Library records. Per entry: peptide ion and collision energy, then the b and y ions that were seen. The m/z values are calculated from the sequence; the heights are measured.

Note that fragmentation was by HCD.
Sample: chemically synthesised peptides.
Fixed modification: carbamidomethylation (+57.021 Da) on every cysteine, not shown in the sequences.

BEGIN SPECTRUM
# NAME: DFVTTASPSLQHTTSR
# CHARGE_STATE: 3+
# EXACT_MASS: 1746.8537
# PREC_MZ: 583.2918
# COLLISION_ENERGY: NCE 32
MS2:
mass 263.103, i 100, ann b2
mass 513.770, i 63, ann y9^2+
mass 557.286, i 38, ann y10^2+
mass 1026.533, i 37, ann y9
mass 601.305, i 30, ann y5
mass 693.852, i 21, ann y13^2+
mass 362.171, i 15, ann b3
mass 464.246, i 15, ann y4
mass 592.805, i 15, ann y11^2+
mass 643.328, i 14, ann y12^2+
mass 729.364, i 14, ann y6
mass 1113.565, i 10, ann y10
mass 465.244, i 9, ann y8^2+
mass 929.480, i 8, ann y8
mass 363.199, i 6, ann y3
mass 463.219, i 6, ann b4
mass 1184.602, i 6, ann y11
mass 842.448, i 5, ann y7
mass 262.151, i 3, ann y2
mass 421.728, i 3, ann y7^2+
mass 743.386, i 3, ann y14^2+
mass 175.119, i 2, ann y1
mass 301.156, i 2, ann y5^2+
END SPECTRUM

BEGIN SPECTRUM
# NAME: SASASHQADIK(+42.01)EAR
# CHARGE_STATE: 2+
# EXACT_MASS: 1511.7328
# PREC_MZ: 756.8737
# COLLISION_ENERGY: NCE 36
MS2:
mass 972.511, i 100, ann y8
mass 844.452, i 90, ann y7
mass 658.388, i 62, ann y5
mass 1109.570, i 40, ann y9
mass 246.156, i 39, ann y2
mass 1196.602, i 32, ann y10
mass 555.289, i 30, ann y9^2+
mass 773.415, i 28, ann y6
mass 159.076, i 21, ann b2
mass 246.108, i 20, ann b3
mass 175.119, i 17, ann y1
mass 545.304, i 16, ann y4
mass 669.295, i 14, ann b7
mass 677.839, i 13, ann y12^2+
mass 541.237, i 12, ann b6
mass 598.805, i 12, ann y10^2+
mass 855.359, i 12, ann b9
mass 1267.639, i 10, ann y11
mass 375.199, i 9, ann y3
mass 1354.671, i 6, ann y12
mass 740.332, i 5, ann b8
mass 968.443, i 5, ann b10
mass 317.146, i 4, ann b4
mass 634.323, i 4, ann y11^2+
mass 713.358, i 4, ann y13^2+
mass 404.178, i 2, ann b5
END SPECTRUM

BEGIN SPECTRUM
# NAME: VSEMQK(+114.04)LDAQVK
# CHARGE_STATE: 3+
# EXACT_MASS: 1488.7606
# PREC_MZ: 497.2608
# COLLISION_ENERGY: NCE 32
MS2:
mass 560.304, i 100, ann y5
mass 673.388, i 98, ann y6
mass 915.526, i 54, ann y7
mass 445.277, i 49, ann y4
mass 587.816, i 36, ann y9^2+
mass 246.181, i 31, ann y2
mass 147.113, i 29, ann y1
mass 187.108, i 24, ann b2
mass 695.853, i 23, ann y11^2+
mass 1043.584, i 16, ann y8
mass 458.267, i 13, ann y7^2+
mass 522.296, i 12, ann y8^2+
mass 1174.625, i 12, ann y9
mass 316.150, i 11, ann b3
mass 374.240, i 11, ann y3
mass 652.337, i 7, ann y10^2+
mass 447.191, i 6, ann b4
mass 575.249, i 5, ann b5
mass 817.387, i 5, ann b6
END SPECTRUM

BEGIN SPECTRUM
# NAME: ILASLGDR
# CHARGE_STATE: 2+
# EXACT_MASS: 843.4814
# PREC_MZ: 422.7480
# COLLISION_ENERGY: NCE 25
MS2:
mass 618.321, i 100, ann y6
mass 227.175, i 28, ann b2
mass 547.283, i 18, ann y5
mass 731.405, i 17, ann y7
mass 347.167, i 6, ann y3
mass 460.251, i 5, ann y4
mass 175.119, i 3, ann y1
mass 298.213, i 3, ann b3
mass 366.206, i 1, ann y7^2+
mass 385.245, i 1, ann b4
END SPECTRUM